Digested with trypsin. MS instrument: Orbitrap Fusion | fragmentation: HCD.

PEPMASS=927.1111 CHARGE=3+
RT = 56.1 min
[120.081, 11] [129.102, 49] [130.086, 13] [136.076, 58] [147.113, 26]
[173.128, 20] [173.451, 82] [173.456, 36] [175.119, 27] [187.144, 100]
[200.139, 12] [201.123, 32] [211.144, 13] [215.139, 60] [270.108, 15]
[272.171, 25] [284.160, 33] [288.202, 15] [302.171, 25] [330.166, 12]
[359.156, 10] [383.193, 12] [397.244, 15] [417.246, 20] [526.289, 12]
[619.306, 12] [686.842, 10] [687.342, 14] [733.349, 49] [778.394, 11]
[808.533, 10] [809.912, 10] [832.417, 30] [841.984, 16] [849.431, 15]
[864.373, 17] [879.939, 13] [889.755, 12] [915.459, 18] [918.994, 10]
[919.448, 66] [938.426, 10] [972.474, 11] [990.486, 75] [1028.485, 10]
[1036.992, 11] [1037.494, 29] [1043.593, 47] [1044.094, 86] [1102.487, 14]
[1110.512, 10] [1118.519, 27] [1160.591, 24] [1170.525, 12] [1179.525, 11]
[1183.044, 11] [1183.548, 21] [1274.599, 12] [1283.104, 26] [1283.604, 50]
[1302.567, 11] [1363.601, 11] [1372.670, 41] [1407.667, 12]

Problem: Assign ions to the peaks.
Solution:
  136.08 Y immonium
  173.13 int. LS-CO
  175.12 y1
  187.14 a2
  200.14 int. AK
  201.12 int. LS
  215.14 b2
  270.11 int. PDG
  284.16 b3-H2O
  288.20 y2
  302.17 b3
  330.17 int. SLE
  383.19 int. PDGL
  397.24 b4-H2O
  417.25 y3
  526.29 b5-H2O
  619.31 y5
  686.84 y13++
  687.34 y13++ M+1
  733.35 y6
  832.42 y7
  919.45 y8
  972.47 y18++
  990.49 y9
  1028.49 y19-NH3++
  1036.99 y19++
  1118.52 y20++
  1160.59 y11
  1183.04 y21++
  1183.55 y21++ M+1
  1274.60 y23-NH3++
  1283.10 y23++
  1283.60 y23++ M+1
  1372.67 y13
  1407.67 b12

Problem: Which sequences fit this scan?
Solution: TLSLEYEDAKQEPDGLASVNSDELR (confident, 99%)

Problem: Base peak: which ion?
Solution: What appears at m/z 187.144 is a2, namely the first 2 residues (TL), charge 1+, minus CO.

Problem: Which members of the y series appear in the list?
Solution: y1, y2, y3, y5, y6, y7, y8, y9, y11, y13, y18, y19, y20, y21 and y23.

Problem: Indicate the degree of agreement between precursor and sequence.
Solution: The m/z should be 927.1138 in theory, so the error is -2.9 ppm.